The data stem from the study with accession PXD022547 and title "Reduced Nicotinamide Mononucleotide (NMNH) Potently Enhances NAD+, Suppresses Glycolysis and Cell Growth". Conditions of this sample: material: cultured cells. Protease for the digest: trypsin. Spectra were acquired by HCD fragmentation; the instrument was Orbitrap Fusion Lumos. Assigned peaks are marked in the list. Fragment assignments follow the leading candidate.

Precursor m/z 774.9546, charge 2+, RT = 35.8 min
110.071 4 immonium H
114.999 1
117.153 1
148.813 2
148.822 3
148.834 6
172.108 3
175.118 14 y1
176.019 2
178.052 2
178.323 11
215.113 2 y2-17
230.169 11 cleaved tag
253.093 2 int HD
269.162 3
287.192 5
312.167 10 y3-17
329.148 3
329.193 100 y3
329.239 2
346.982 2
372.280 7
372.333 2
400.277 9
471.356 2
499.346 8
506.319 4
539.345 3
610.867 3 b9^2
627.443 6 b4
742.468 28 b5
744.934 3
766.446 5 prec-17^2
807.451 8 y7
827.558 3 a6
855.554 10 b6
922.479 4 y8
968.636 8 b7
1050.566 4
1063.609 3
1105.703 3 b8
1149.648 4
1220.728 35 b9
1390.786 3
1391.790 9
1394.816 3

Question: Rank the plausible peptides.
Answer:
- GIVK[TMT6plex]DIIHDPGR: secure, 99%

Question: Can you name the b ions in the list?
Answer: b4, b5, b6, b7, b8 and b9.

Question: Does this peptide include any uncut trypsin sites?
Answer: Yes, 1: after K4.